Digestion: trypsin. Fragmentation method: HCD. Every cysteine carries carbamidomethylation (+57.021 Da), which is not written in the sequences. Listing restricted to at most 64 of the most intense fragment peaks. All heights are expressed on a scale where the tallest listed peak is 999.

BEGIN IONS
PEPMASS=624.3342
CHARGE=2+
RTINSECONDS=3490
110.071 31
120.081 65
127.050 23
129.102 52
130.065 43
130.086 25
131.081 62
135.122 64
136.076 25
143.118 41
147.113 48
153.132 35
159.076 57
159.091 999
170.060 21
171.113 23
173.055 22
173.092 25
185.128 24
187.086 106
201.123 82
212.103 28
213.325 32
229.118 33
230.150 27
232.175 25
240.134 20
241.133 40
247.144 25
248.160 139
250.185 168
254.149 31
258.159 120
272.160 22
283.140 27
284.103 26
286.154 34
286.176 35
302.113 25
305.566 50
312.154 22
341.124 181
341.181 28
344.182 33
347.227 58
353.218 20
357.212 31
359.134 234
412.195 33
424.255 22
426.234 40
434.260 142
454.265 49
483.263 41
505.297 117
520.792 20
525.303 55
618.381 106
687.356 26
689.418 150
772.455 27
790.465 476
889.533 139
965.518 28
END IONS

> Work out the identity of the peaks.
[(147.113, "y1"), (248.160, "y2"), (347.227, "y3"), (434.260, "y4"), (505.297, "y5"), (618.381, "y6"), (689.418, "y7"), (790.465, "y8"), (889.533, "y9"), (173.055, "b2"), (359.134, "b3"), (129.102, "y1-H2O"), (130.086, "y1-NH3"), (230.150, "y2-H2O"), (772.455, "y8-H2O"), (341.124, "b3-H2O"), (131.081, "internal-AS-CO"), (159.076, "internal-AS"), (173.092, "internal-TA"), (185.128, "internal-AL"), (201.123, "internal-VT"), (254.149, "internal-VTA-H2O"), (258.159, "internal-WV-CO"), (272.160, "internal-VTA"), (286.154, "internal-WV"), (286.176, "internal-TAL"), (302.113, "internal-DW"), (357.212, "internal-TALA"), (159.091, "W immonium")]

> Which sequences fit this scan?
GDWVTALASVTK - 99%

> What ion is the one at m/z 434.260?
Ion y4 is the peak at m/z 434.260: the last 4 residues (SVTK), charge 1+.

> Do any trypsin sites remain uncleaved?
None.

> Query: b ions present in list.
b2 and b3.